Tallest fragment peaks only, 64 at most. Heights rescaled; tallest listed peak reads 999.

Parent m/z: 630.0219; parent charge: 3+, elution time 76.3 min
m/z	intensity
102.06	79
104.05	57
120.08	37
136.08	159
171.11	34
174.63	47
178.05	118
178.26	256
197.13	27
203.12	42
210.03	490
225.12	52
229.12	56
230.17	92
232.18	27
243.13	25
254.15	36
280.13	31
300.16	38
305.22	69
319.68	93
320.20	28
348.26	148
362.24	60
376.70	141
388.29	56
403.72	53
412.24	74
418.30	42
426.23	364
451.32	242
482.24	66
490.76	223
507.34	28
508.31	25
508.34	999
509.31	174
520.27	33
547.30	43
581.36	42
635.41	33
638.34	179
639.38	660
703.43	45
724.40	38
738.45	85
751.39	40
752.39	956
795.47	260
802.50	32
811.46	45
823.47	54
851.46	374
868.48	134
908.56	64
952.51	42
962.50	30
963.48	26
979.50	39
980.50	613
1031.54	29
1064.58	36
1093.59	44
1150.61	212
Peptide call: (+304.21)-GFENVELGVMGK(+304.21) [0.99]
Mods: a TMTpro tag on the N-terminus and a TMTpro tag on K12 | Chemical formula: C72[13C]14H140N16[15N]4O24S | Intensity explained: 64% | Bond coverage: 11 of 11
Ions assigned:
102.06	79	immonium E
104.05	57	immonium M
120.08	37	immonium F
136.08	159	n/a
171.11	34	int(LG)
174.63	47	n/a
178.05	118	n/a
178.26	256	n/a
197.13	27	n/a
203.12	42	n/a
210.03	490	n/a
225.12	52	int(EL-H2O)
229.12	56	int(VE)
230.17	92	n/a
232.18	27	n/a
243.13	25	int(EL)
254.15	36	n/a
280.13	31	n/a
300.16	38	int(ELG)
305.22	69	cleaved tag
319.68	93	n/a
320.20	28	y3^2
348.26	148	n/a
362.24	60	b1
376.70	141	n/a
388.29	56	n/a
403.72	53	n/a
412.24	74	n/a
418.30	42	n/a
426.23	364	n/a
451.32	242	y1
482.24	66	n/a
490.76	223	n/a
507.34	28	n/a
508.31	25	n/a
508.34	999	y2
509.31	174	b2
520.27	33	n/a
547.30	43	n/a
581.36	42	n/a
635.41	33	n/a
638.34	179	b3
639.38	660	y3
703.43	45	n/a
724.40	38	a4
738.45	85	y4
751.39	40	n/a
752.39	956	b4
795.47	260	y5
802.50	32	n/a
811.46	45	n/a
823.47	54	a5
851.46	374	b5
868.48	134	n/a
908.56	64	y6
952.51	42	a6
962.50	30	b6-H2O
963.48	26	b6-NH3
979.50	39	n/a
980.50	613	b6
1031.54	29	n/a
1064.58	36	n/a
1093.59	44	b7
1150.61	212	b8

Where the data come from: Source species: Mus musculus. Sample conditions: material: heart. Peptides were produced with trypsin as the protease. The peptide ions were fragmented by HCD; the mass spectrometer was Orbitrap Fusion Lumos.